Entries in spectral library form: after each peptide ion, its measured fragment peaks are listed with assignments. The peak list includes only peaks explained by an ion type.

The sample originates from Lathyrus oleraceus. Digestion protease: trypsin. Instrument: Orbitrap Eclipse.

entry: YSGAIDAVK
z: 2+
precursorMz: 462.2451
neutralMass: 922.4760
ions:
  - [84.080, 78, "imm(K-17)"]
  - [86.096, 67, "imm(L/I)"]
  - [129.102, 160, "y1-18"]
  - [130.086, 44, "y1-17"]
  - [136.075, 999, "imm(Y)"]
  - [147.113, 77, "y1"]
  - [216.097, 18, "internal SGA"]
  - [223.108, 239, "a2"]
  - [233.092, 19, "b2-18"]
  - [246.181, 51, "y2"]
  - [251.102, 56, "b2"]
  - [290.114, 48, "b3-18"]
  - [300.156, 34, "internal AID"]
  - [317.219, 76, "y3"]
  - [357.177, 27, "internal GAID"]
  - [432.245, 80, "y4"]
  - [545.329, 64, "y5"]
  - [616.365, 29, "y6"]
  - [673.388, 241, "y7"]
  - [742.408, 20, "y8-18"]
  - [760.418, 286, "y8"]
Confidence: 99%

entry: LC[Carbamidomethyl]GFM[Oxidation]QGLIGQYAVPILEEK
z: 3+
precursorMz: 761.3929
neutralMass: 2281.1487
ions:
  - [120.081, 181, "imm(F)"]
  - [129.102, 50, "y1-18"]
  - [136.076, 221, "imm(Y)"]
  - [183.149, 83, "internal PI-28"]
  - [186.088, 72, "internal QG"]
  - [211.144, 63, "internal PI"]
  - [235.108, 43, "internal YA"]
  - [274.121, 49, "b2"]
  - [276.156, 47, "y2"]
  - [299.172, 72, "internal QGL"]
  - [324.229, 52, "internal PIL"]
  - [349.152, 46, "internal GQY"]
  - [364.714, 82, "y6^2+"]
  - [387.188, 56, "y3-18"]
  - [405.199, 61, "y3"]
  - [453.272, 92, "internal PILE"]
  - [518.283, 160, "y4"]
  - [582.314, 80, "internal PILEE"]
  - [625.248, 41, "b5"]
  - [631.367, 45, "y5"]
  - [728.420, 999, "y6"]
  - [746.334, 40, "b7-64"]
  - [753.312, 40, "b6"]
  - [810.329, 284, "b7"]
  - [827.488, 266, "y7"]
  - [859.415, 62, "b8-64"]
  - [895.418, 83, "a8"]
  - [898.525, 350, "y8"]
  - [905.403, 49, "b8-18"]
  - [906.390, 59, "b8-17"]
  - [923.412, 444, "b8"]
  - [1036.495, 157, "b9"]
  - [1061.588, 300, "y9"]
  - [1093.521, 48, "b10"]
  - [1221.576, 129, "b11"]
  - [1246.668, 146, "y11"]
Confidence: 99%

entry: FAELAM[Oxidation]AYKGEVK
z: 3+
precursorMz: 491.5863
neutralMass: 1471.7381
ions:
  - [120.081, 999, "imm(F)"]
  - [129.102, 162, "y1-18"]
  - [130.086, 107, "y1-17"]
  - [136.076, 59, "imm(Y)"]
  - [147.113, 163, "y1"]
  - [173.092, 51, "internal AE-28"]
  - [191.118, 331, "a2"]
  - [201.087, 76, "internal AE"]
  - [215.139, 133, "internal EL-28"]
  - [219.113, 127, "b2"]
  - [228.171, 28, "y2-18"]
  - [243.134, 44, "internal EL"]
  - [246.182, 229, "y2"]
  - [296.160, 25, "internal AEL-18"]
  - [314.171, 60, "internal AEL"]
  - [348.155, 36, "b3"]
  - [414.236, 27, "y4-18"]
  - [432.246, 76, "y4"]
  - [439.243, 49, "y8-64^2+"]
  - [471.243, 89, "y8^2+"]
  - [474.761, 103, "y9-64^2+"]
  - [506.760, 180, "y9^2+"]
  - [531.300, 72, "y10-64^2+"]
  - [560.340, 69, "y5"]
  - [563.302, 138, "y10^2+"]
  - [595.823, 77, "y11-64^2+"]
  - [618.817, 100, "y11-18^2+"]
  - [627.822, 117, "y11^2+"]
  - [631.342, 73, "y12-64^2+"]
  - [663.341, 133, "y12^2+"]
  - [723.400, 113, "y6"]
  - [794.438, 172, "y7"]
  - [877.475, 102, "y8-64"]
  - [941.471, 88, "y8"]
  - [948.511, 92, "y9-64"]
  - [1012.507, 112, "y9"]
Confidence: 99%

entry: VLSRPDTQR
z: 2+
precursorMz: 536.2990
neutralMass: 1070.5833
ions:
  - [84.044, 85, "imm(Q-17)"]
  - [86.096, 376, "imm(L/I)"]
  - [112.087, 49, "imm(R-17)"]
  - [158.092, 75, "y1-17"]
  - [175.119, 589, "y1"]
  - [185.165, 487, "a2"]
  - [189.087, 46, "internal DT-28"]
  - [199.072, 55, "internal DT-18"]
  - [202.118, 46, "internal TQ-28"]
  - [213.160, 172, "b2"]
  - [217.082, 68, "internal DT"]
  - [230.112, 40, "internal TQ"]
  - [303.178, 41, "y2"]
  - [404.225, 999, "y3"]
  - [430.222, 100, "y7^2+"]
  - [456.292, 247, "b4"]
  - [478.251, 67, "y8-17^2+"]
  - [527.292, 465, "precursor-18^2+"]
  - [527.783, 345, "precursor-17^2+"]
  - [599.278, 44, "y5-17"]
  - [616.305, 553, "y5"]
  - [668.372, 956, "b6"]
  - [755.375, 65, "y6-17"]
  - [769.418, 75, "b7"]
  - [842.410, 604, "y7-17"]
  - [869.481, 80, "a8"]
  - [897.475, 229, "b8"]
  - [955.490, 129, "y8-17"]
Confidence: 99%